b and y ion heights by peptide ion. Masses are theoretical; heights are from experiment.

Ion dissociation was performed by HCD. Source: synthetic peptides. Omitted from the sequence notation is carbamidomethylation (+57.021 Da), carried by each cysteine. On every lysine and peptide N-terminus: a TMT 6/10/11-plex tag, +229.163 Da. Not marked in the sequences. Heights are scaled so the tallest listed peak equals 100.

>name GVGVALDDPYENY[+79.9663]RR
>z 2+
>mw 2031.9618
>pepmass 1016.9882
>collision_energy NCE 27
No. | Product m/z | RelativeIntensity | annotation
1 | 175.119 | 12 | y1
2 | 287.192 | 2 | b1
3 | 386.260 | 6 | b2
4 | 443.282 | 3 | b3
5 | 542.350 | 7 | b4
6 | 613.387 | 6 | b5
7 | 688.293 | 4 | y4
8 | 726.471 | 4 | b6
9 | 824.362 | 2 | y13^2
10 | 841.498 | 41 | b7
11 | 873.896 | 2 | y14^2
12 | 929.932 | 3 | b14^2
13 | 956.525 | 100 | b8
14 | 1077.451 | 74 | y7
15 | 1192.478 | 18 | y8
16 | 1307.505 | 2 | y9
17 | 1345.684 | 2 | b11
18 | 1858.857 | 1 | b14

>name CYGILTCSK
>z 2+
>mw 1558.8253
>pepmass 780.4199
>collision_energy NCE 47
No. | Product m/z | RelativeIntensity | annotation
1 | 376.276 | 27 | y1
2 | 390.201 | 95 | b1
3 | 463.308 | 18 | y2
4 | 553.264 | 36 | b2
5 | 610.286 | 100 | b3
6 | 623.338 | 15 | y3
7 | 723.370 | 29 | b4
8 | 724.386 | 17 | y4
9 | 836.454 | 8 | b5
10 | 837.470 | 8 | y5
11 | 937.501 | 3 | b6
12 | 1007.576 | 2 | y7

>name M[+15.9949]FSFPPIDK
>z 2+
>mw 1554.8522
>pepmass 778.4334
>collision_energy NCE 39
No. | Product m/z | RelativeIntensity | annotation
1 | 351.223 | 3 | y4^2
2 | 376.276 | 100 | y1
3 | 377.206 | 15 | b1
4 | 399.750 | 11 | y5^2
5 | 491.303 | 21 | y2
6 | 524.274 | 6 | b2
7 | 604.387 | 4 | y3
8 | 611.306 | 12 | b3
9 | 701.440 | 27 | y4
10 | 758.374 | 8 | b4
11 | 798.492 | 86 | y5
12 | 945.561 | 8 | y6
13 | 1032.593 | 5 | y7
14 | 1179.661 | 5 | y8

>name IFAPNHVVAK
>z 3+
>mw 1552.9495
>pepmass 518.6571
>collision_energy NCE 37
No. | Product m/z | RelativeIntensity | annotation
1 | 343.254 | 12 | b1
2 | 376.276 | 24 | y1
3 | 391.758 | 3 | y5^2
4 | 447.313 | 44 | y2
5 | 455.261 | 26 | b6^2
6 | 490.323 | 17 | b2
7 | 497.306 | 1 | y7^2
8 | 504.795 | 4 | b7^2
9 | 546.381 | 100 | y3
10 | 561.360 | 46 | b3
11 | 645.450 | 27 | y4
12 | 658.413 | 3 | b4
13 | 772.456 | 80 | b5
14 | 782.509 | 2 | y5
15 | 909.514 | 3 | b6

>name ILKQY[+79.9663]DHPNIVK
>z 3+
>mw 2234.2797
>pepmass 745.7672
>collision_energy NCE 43
No. | Product m/z | RelativeIntensity | annotation
1 | 343.254 | 44 | b1
2 | 376.276 | 100 | y1
3 | 400.266 | 4 | y5^2
4 | 407.302 | 12 | b3^2
5 | 456.338 | 26 | b2
6 | 468.795 | 2 | y6^2
7 | 471.331 | 15 | b4^2
8 | 475.344 | 72 | y2
9 | 588.428 | 33 | y3
10 | 592.846 | 7 | b5^2
11 | 650.359 | 64 | b6^2
12 | 702.471 | 29 | y4
13 | 718.889 | 17 | b7^2
14 | 767.415 | 3 | b8^2
15 | 799.524 | 80 | y5
16 | 813.596 | 9 | b3
17 | 824.437 | 8 | b9^2
18 | 880.979 | 2 | b10^2
19 | 936.583 | 11 | y6
20 | 941.655 | 5 | b4
21 | 1051.610 | 1 | y7
22 | 1184.684 | 2 | b5
23 | 1299.711 | 5 | b6

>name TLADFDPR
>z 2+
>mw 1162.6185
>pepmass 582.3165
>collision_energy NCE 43
No. | Product m/z | RelativeIntensity | annotation
1 | 175.119 | 51 | y1
2 | 272.172 | 100 | y2
3 | 331.218 | 17 | b1
4 | 444.302 | 9 | b2
5 | 515.339 | 5 | b3
6 | 534.267 | 2 | y4
7 | 630.366 | 16 | b4
8 | 777.434 | 1 | b5
9 | 892.461 | 5 | b6

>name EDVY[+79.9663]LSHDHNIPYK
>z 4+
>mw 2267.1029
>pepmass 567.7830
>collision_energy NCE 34
No. | Product m/z | RelativeIntensity | annotation
1 | 318.700 | 78 | y3^2
2 | 359.213 | 2 | b1
3 | 376.276 | 44 | y1
4 | 469.204 | 14 | b9^3
5 | 474.240 | 8 | b2
6 | 507.219 | 91 | b10^3
7 | 539.339 | 47 | y2
8 | 544.913 | 5 | b11^3
9 | 573.308 | 8 | b3
10 | 577.260 | 2 | b7^2
11 | 634.773 | 9 | b8^2
12 | 636.392 | 100 | y3
13 | 670.351 | 1 | y9^2
14 | 703.303 | 28 | b9^2
15 | 760.324 | 53 | b10^2
16 | 816.338 | 5 | b4
17 | 816.866 | 10 | b11^2
18 | 929.422 | 2 | b5
19 | 1268.540 | 1 | b8

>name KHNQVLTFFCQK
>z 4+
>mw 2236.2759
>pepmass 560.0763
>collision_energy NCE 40
No. | Product m/z | RelativeIntensity | annotation
1 | 280.181 | 1 | b3^3
2 | 322.868 | 20 | b4^3
3 | 332.686 | 6 | y3^2
4 | 355.891 | 6 | b5^3
5 | 362.747 | 10 | b2^2
6 | 376.276 | 100 | y1
7 | 419.769 | 27 | b3^2
8 | 483.798 | 92 | b4^2
9 | 504.334 | 51 | y2
10 | 525.313 | 11 | b9^3
11 | 533.332 | 75 | b5^2
12 | 587.428 | 4 | b1
13 | 589.874 | 58 | b6^2
14 | 621.343 | 6 | b11^3
15 | 640.398 | 37 | b7^2
16 | 664.365 | 43 | y3
17 | 713.932 | 10 | b8^2
18 | 811.433 | 10 | y4
19 | 958.502 | 3 | y5

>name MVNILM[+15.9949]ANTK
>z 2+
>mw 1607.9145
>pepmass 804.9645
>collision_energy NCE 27
No. | Product m/z | RelativeIntensity | annotation
1 | 361.211 | 80 | b1
2 | 376.276 | 40 | y1
3 | 460.279 | 80 | b2
4 | 477.323 | 20 | y2
5 | 574.322 | 40 | b3
6 | 591.366 | 40 | y3
7 | 662.403 | 60 | y4
8 | 687.406 | 100 | b4
9 | 800.490 | 60 | b5
10 | 809.439 | 40 | y5
11 | 922.523 | 60 | y6
12 | 947.526 | 20 | b6
13 | 1149.650 | 40 | y8
14 | 1248.718 | 20 | y9